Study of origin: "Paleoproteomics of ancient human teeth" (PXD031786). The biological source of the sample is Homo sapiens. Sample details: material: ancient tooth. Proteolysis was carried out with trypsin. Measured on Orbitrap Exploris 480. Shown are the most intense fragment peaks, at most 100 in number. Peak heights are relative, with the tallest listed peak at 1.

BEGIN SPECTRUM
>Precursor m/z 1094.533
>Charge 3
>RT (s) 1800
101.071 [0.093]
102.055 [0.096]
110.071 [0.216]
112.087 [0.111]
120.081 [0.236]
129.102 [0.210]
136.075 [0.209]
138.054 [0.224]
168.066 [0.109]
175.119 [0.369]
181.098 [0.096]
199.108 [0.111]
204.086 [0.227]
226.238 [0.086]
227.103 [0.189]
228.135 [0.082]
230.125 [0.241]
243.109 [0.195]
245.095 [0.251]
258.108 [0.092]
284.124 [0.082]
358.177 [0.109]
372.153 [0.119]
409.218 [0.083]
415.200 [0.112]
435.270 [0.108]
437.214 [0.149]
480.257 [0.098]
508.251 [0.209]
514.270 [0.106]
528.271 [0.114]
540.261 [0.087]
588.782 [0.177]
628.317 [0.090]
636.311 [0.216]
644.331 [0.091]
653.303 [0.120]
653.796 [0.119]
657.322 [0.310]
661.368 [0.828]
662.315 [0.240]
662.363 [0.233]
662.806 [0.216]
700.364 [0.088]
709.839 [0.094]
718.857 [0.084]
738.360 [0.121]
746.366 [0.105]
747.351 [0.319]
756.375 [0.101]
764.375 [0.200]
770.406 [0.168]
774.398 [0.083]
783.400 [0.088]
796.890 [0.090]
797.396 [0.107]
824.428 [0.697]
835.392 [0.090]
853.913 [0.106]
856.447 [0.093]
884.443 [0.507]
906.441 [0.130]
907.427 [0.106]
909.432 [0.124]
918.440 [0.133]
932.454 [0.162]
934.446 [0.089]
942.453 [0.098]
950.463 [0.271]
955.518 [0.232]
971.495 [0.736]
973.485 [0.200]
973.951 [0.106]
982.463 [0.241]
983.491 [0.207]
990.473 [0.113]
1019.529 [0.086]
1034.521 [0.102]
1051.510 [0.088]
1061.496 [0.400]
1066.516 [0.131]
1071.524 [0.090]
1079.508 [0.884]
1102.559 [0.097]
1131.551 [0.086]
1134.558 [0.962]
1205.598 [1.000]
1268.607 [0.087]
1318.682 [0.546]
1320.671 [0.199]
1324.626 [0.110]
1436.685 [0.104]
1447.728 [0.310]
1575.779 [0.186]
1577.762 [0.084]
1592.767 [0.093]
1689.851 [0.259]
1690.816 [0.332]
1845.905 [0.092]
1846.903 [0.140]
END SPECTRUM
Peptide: EGIHAQQK(cm)EPM(ox)IGVNQELAYFYPELFR
Estimated confidence: 0.65
Lower-ranked matches: EGIHAQQK(cm)EP(ox)MIGVNQELAYFYPELFR 0.10; none of these 0.25
Marked peaks (top candidate): 101.071 is imm. Q, 102.055 is a1, 110.071 is imm. H, 112.087 is imm. R-NH3, 120.081 is imm. F, 136.075 is imm. Y, 175.119 is y1, 199.108 is internal EP-CO, 227.103 is internal EP, 243.109 is internal NQ, 245.095 is internal PM(ox), 258.108 is internal QE, 358.177 is internal PM(ox)I, 372.153 is internal NQE, 409.218 is a4, 415.200 is internal PM(ox)IG, 435.270 is y3, 437.214 is b4, 480.257 is a5, 508.251 is b5, 514.270 is internal PM(ox)IGV, 540.261 is b9²⁺, 588.782 is b10²⁺, 628.317 is internal PM(ox)IGVN, 636.311 is b6, 644.331 is y5-NH3, 653.303 is b11-H2O²⁺, 653.796 is b11-NH3²⁺, 661.368 is y5, 662.315 is b11²⁺, 709.839 is b12-H2O²⁺, 718.857 is b12²⁺, 738.360 is b13-H2O²⁺, 746.366 is b7-H2O, 747.351 is b13²⁺, 764.375 is b7, 796.890 is b14²⁺, 797.396 is b14²⁺ isotope, 824.428 is y6, 853.913 is b15²⁺, 909.432 is b16-NH3²⁺, 932.454 is b8-H2O, 950.463 is b8, 971.495 is y7, 973.951 is b17-NH3²⁺, 982.463 is b17²⁺, 1051.510 is a9, 1061.496 is b9-H2O, 1079.508 is b9, 1134.558 is y8, 1205.598 is y9, 1318.682 is y10, 1436.685 is b12, 1447.728 is y11, 1575.779 is y12, 1592.767 is b14, 1689.851 is y13, 1845.905 is y15, 1846.903 is y15 isotope